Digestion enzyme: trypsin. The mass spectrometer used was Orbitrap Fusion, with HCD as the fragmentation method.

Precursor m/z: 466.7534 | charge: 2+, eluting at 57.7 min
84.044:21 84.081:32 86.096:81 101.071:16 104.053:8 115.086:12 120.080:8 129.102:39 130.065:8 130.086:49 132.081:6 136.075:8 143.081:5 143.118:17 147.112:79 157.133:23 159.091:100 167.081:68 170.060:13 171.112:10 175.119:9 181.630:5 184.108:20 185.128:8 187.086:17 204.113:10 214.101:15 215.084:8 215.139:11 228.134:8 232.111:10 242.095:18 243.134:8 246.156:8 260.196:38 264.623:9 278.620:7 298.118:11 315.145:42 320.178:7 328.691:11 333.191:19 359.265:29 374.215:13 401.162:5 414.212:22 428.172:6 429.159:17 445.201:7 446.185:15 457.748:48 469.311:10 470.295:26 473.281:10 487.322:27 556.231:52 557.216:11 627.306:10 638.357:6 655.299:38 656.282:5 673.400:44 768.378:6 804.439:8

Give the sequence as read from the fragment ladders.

Precursor m/z = 466.7534, charge = 2+, neutral mass = 931.492 Da.

The y ladder begins at 19.018 (water plus a proton) and is read from the C-terminus:
y1 147.112: +128.094 = K
y2 260.196: +113.084 = L/I
y3 359.265: +99.069 = V
y4 487.322: +128.057 = Q
y5 673.400: +186.078 = W
y6 804.439: +131.039 = M
Going from the last y ion to the whole peptide (MH+): 128.06 = Q

This spectrum was matched to QMWQVIK, which has a computed mass of 931.495 Da. Caveat: nothing in these steps tells L from I.

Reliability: 0.99
Matched peaks:
imm. Q-17	84.044
imm. K-17	84.081
imm. L/I	86.096
a1	101.071
imm. M	104.053
y1-18	129.102
y1-17	130.086
y1	147.112
imm. W	159.091
internal QV	228.134
a2	232.111
b2-18	242.095
y2	260.196
internal WQ	315.145
y5-17^2	328.691
y3	359.265
internal WQV	414.212
b3-18	428.172
b3-17	429.159
b3	446.185
p-18^2	457.748
y4-18	469.311
y4-17	470.295
y4	487.322
b4-18	556.231
b4-17	557.216
b5-18	655.299
b5-17	656.282
y5	673.400
b6-18	768.378
y6	804.439